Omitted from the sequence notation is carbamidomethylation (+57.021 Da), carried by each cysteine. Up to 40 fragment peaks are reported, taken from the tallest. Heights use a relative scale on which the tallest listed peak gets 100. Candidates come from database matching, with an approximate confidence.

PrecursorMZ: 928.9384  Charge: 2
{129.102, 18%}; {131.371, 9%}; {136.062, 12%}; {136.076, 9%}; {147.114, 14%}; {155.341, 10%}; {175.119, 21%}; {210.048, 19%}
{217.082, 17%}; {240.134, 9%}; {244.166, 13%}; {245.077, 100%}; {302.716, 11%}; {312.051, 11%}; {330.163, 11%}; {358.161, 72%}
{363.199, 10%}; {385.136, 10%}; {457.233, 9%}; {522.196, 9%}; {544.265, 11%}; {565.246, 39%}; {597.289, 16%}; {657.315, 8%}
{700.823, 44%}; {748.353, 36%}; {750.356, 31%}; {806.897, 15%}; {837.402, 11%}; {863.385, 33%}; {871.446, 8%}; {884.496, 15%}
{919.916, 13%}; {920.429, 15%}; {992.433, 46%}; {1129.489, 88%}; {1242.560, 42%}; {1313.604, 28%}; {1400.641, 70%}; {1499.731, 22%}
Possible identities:
#1 DEIVSALHEDQQESTR (secure)
Theoretical neutral mass: 1855.8548 Da
Error: +4.0 ppm
Matched intensity: 81%
Backbone bonds with an ion: 11 of 15
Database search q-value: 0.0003
Protein match: Isoform a of Allophagy receptor allo-1 (allo-1, Q9U389-2)
Location: 346-361
Measured neutral mass: 1855.862 Da
Residues whose order the peaks leave open: D1-E2, Q11-E13, S14-T15
Annotation: 245.077 b2; 1129.489 y9; 358.161 b3; 1400.641 y12; 992.433 y8; 700.823 y12²⁺; 1242.560 y10; 565.246 y9²⁺; 748.353 y6; 863.385 y7; 750.356 y13²⁺; 1313.604 y11; 1499.731 y13; 175.119 y1; 217.082 a2; 597.289 b6-H2O; 920.429 p-NH3²⁺; 806.897 y14²⁺; 919.916 p-H2O²⁺; 330.163 a3; 544.265 b5; 363.199 y3; 457.233 b4; 657.315 y11²⁺

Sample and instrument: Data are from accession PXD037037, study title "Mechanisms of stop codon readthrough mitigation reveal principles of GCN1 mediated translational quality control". Organisms in this study: Caenorhabditis elegans and Homo sapiens. The protein sample was treated with trypsin for digestion. Fragmentation by HCD; spectra measured on Q Exactive HF.